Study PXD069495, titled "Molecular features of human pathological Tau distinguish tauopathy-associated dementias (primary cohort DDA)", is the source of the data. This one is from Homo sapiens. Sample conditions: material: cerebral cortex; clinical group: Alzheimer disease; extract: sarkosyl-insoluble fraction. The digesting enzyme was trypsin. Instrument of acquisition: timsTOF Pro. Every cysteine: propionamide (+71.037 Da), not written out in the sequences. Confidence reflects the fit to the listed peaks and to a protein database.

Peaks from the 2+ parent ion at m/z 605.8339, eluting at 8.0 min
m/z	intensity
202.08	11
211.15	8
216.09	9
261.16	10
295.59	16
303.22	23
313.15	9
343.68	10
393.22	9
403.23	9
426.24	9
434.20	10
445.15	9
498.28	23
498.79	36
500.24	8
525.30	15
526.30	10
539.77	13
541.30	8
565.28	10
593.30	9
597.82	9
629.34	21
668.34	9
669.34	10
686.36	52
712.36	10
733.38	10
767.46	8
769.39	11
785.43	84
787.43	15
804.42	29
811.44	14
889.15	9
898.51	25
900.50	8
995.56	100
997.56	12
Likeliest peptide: SQPLVGPNDKR
P(correct): 0.99
Modifications: none
Molecular formula: C51H87N17O17
Calculated monoisotopic mass: 1209.6466 Da
Intensity explained: 57%
Protein's organism: Homo sapiens
Precursor neutral mass: 1209.653 Da
Peak identities: 303.22 = y(2); 629.34 = y(5); 686.36 = y(6); 343.68 = y(6) 2+; 785.43 = y(7); 393.22 = y(7) 2+; 898.51 = y(8); 995.56 = y(9); 498.28 = y(9) 2+; 216.09 = b(2); 313.15 = b(3); 426.24 = b(4); 525.30 = b(5); 668.34 = y(6)-H2O; 669.34 = y(6)-NH3